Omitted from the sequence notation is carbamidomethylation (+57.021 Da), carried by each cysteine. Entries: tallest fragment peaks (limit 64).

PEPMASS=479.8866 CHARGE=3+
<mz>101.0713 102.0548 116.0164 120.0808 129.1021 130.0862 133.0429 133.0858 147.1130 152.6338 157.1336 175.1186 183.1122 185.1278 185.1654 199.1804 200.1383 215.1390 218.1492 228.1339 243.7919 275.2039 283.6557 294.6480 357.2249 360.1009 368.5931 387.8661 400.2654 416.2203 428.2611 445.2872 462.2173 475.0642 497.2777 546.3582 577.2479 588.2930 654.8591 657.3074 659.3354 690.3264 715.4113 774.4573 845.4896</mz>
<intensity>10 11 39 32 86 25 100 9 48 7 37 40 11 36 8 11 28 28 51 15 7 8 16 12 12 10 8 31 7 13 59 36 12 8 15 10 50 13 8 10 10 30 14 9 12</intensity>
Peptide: RISACCLDEDAK
Match confidence: high, 99%
Modified residues: only the fixed ones
Elemental formula: C56H96N18O22S2
Monoisotopic mass: 1436.6388 Da
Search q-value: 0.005
From protein: Lethal giant larvae homologue 2 domain-containing protein (TRIADDRAFT_31093, B3S8G3)
Residues: 99-110
Cleavage: one end was not made by the enzyme
Matched peaks: 147.1130 = y1, 218.1492 = y2, 462.2173 = y4, 577.2479 = y5, 690.3264 = y6, 357.2249 = b3, 428.2611 = b4, 588.2930 = b5, 294.6480 = b5++, 129.1021 = y1-H2O, 130.0862 = y1-NH3, 200.1383 = y2-H2O, 400.2654 = a4, 360.1009 = int(DED), 102.0548 = Imm-E, 133.0429 = Imm-C(cam)

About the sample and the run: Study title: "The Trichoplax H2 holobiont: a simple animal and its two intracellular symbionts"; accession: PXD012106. The sample was prepared from Trichoplax sp. H2. Sample conditions: material: whole animals. Peptides were generated by digestion with trypsin. Precursors were fragmented using HCD; instrument: Q Exactive.